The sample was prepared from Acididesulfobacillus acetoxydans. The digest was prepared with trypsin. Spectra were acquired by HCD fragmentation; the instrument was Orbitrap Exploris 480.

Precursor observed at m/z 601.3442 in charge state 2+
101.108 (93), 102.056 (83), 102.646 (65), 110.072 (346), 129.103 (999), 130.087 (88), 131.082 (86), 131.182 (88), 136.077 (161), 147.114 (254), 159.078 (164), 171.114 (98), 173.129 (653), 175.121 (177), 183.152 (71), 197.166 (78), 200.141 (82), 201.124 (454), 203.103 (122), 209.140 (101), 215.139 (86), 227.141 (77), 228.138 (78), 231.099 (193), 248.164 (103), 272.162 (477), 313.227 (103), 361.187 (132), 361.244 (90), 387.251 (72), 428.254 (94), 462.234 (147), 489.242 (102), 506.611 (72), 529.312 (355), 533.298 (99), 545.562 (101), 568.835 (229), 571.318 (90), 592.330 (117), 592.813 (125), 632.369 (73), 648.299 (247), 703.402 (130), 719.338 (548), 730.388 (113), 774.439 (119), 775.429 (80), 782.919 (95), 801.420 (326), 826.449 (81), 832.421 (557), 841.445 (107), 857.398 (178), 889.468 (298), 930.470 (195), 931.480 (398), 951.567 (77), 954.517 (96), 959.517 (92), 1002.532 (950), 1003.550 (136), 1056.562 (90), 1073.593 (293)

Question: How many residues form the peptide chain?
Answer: Number of residues: 12.

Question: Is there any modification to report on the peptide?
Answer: Nope.

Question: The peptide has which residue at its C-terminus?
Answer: K = lysine.

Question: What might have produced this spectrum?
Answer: KAIDAAVGDLTK
Assignment confidence: 0.99
Alternatives: n/a

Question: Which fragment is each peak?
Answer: 101.11 -> a1 | 129.10 -> y1-H2O | 130.09 -> y1-NH3 | 147.11 -> y1 | 200.14 -> b2 | 228.14 -> int AVG | 248.16 -> y2 | 313.23 -> b3 | 361.24 -> y3 | 428.25 -> b4 | 533.30 -> y5 | 632.37 -> y6 | 703.40 -> y7 | 774.44 -> y8 | 841.45 -> b9 | 889.47 -> y9 | 954.52 -> b10 | 1056.56 -> y11-NH3 | 1073.59 -> y11

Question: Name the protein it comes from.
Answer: Large ribosomal subunit protein uL5 (rplE, A0A8S0VVW0), residues 48 to 59.